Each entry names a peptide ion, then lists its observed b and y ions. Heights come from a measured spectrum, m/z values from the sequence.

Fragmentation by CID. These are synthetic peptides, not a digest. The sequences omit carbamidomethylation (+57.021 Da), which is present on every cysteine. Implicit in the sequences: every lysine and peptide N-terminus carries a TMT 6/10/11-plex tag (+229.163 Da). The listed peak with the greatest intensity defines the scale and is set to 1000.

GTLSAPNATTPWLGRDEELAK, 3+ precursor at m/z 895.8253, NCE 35
```
- 287.192  29 (b1)
- 376.276  265 (y1)
- 388.239  118 (b2)
- 447.313  103 (y2)
- 501.323  177 (b3)
- 560.397  265 (y3)
- 573.819  59 (y8^2)
- 588.355  382 (b4)
- 630.361  44 (y9^2)
- 659.393  456 (b5)
- 689.440  191 (y4)
- 723.401  15 (y10^2)
- 756.445  29 (b6)
- 771.927  206 (y11^2)
- 818.482  294 (y5)
- 822.451  118 (y12^2)
- 870.488  103 (b7)
- 872.975  206 (y13^2)
- 876.983  265 (b15^2)
- 908.494  74 (y14^2)
- 933.509  103 (y6)
- 934.497  559 (b16^2)
- 941.525  74 (b8)
- 965.515  29 (y15^2)
- 999.018  250 (b17^2)
- 1014.042  1000 (y16^2)
- 1042.573  132 (b9)
- 1049.560  368 (y17^2)
- 1063.539  206 (b18^2)
- 1089.610  15 (y7)
- 1093.076  456 (y18^2)
- 1120.081  162 (b19^2)
- 1143.621  206 (b10)
- 1146.632  118 (y8)
- 1149.618  221 (y19^2)
- 1155.600  279 (b20^2)
- 1200.142  147 (y20^2)
- 1259.716  15 (y9)
- 1426.753  29 (b12)
- 1539.837  44 (b13)
- 1542.848  103 (y11)
```

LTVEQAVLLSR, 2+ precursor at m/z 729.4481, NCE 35
```
- 262.151  40 (y2)
- 343.254  400 (b1)
- 375.235  60 (y3)
- 444.302  310 (b2)
- 488.319  150 (y4)
- 543.370  330 (b3)
- 587.388  100 (y5)
- 658.425  170 (y6)
- 672.413  450 (b4)
- 786.483  470 (y7)
- 800.472  270 (b5)
- 871.509  540 (b6)
- 915.526  460 (y8)
- 970.577  580 (b7)
- 1014.594  390 (y9)
- 1083.661  370 (b8)
- 1115.642  1000 (y10)
- 1196.745  140 (b9)
- 1283.777  110 (b10)
```

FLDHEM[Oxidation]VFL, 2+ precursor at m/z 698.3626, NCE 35
```
- 279.170  10 (y2)
- 371.708  20 (b4^2)
- 436.229  100 (b5^2)
- 490.323  10 (b2)
- 510.247  790 (y8^2)
- 525.274  10 (y4)
- 559.281  1000 (b7^2)
- 605.350  60 (b3)
- 632.815  900 (b8^2)
- 654.317  10 (y5)
- 742.409  70 (b4)
- 791.376  20 (y6)
- 871.451  70 (b5)
- 1018.487  20 (b6)
- 1019.487  10 (y8)
- 1117.555  20 (b7)
```

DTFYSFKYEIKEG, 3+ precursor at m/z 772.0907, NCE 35
```
- 345.197  342 (b1)
- 402.737  24 (y5^2)
- 446.245  98 (b2)
- 562.340  244 (y3)
- 593.313  171 (b3)
- 662.897  268 (y7^2)
- 674.371  830 (b7^2)
- 675.424  561 (y4)
- 736.432  342 (y8^2)
- 755.903  415 (b8^2)
- 756.377  415 (b4)
- 779.948  171 (y9^2)
- 804.466  268 (y5)
- 820.424  1000 (b9^2)
- 843.409  146 (b5)
- 861.479  317 (y10^2)
- 876.966  342 (b10^2)
- 935.014  342 (y11^2)
- 967.530  390 (y6)
- 985.537  805 (y12^2)
- 990.477  98 (b6)
- 1324.788  24 (y7)
- 1639.841  24 (b9)
```